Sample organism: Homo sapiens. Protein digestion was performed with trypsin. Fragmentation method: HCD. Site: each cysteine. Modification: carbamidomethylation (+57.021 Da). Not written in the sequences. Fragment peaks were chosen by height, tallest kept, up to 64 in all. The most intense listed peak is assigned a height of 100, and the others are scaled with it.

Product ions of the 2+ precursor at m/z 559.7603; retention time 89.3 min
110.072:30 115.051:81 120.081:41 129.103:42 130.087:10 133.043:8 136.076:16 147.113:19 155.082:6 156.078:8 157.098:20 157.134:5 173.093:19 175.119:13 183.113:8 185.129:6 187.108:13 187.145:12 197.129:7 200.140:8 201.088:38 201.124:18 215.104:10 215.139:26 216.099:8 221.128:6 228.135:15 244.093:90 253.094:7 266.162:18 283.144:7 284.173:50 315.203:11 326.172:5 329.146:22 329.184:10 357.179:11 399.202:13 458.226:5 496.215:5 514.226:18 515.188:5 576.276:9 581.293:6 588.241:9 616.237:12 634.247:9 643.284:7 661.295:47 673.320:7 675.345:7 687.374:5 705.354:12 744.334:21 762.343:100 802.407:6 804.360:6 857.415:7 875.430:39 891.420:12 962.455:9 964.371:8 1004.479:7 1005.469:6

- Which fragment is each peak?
  110.072 immonium H, 115.051 b1, 120.081 immonium F, 129.103 y1-H2O, 130.087 y1-NH3, 147.113 y1, 187.145 int IT-CO, 197.129 int IT-H2O, 215.139 int IT, 216.099 a2, 244.093 b2, 253.094 int DH, 266.162 y2-H2O, 284.173 y2, 329.184 a3, 357.179 b3, 399.202 y3, 458.226 b4, 496.215 y4-H2O, 514.226 y4, 515.188 int FDDH, 643.284 y5-H2O, 661.295 y5, 744.334 y6-H2O, 762.343 y6, 857.415 y7-H2O, 875.430 y7, 1004.479 y8

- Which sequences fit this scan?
  - [+43.0058]-AEITFDDHK | almost certain

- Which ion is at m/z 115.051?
  mz=115.051; ion=b1; description=the first residue (A), charge 1+